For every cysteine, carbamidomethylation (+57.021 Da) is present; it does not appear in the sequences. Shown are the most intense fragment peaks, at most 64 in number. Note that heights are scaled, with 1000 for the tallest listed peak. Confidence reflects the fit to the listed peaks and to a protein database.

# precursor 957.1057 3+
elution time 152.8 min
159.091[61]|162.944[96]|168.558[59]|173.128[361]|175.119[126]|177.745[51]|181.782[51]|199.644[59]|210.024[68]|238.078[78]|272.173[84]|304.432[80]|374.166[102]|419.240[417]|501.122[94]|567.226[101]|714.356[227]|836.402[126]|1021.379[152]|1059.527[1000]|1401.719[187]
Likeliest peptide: SLGGEGYLNFMGNEFGHPEWLDFPR 0.60
Neutral mass: 2868.295 Da
Annotation:
159.091 imm W
173.128 a2
175.119 y1
272.173 y2
419.240 y3
1059.527 y8

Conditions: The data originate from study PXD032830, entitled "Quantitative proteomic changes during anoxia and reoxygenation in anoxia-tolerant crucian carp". Tissue lysis, acetone precipitation, reduction and alkylation, trypsin digestion, ZipTip C18 cleanup; nano-LC on a 50 cm PepMap C18 column with a Q Exactive, data-dependent top-10 HCD, label-free quantification. Sample conditions: organism: Carassius carassius. Proteins were proteolysed with trypsin. Instrument for these spectra: Q Exactive.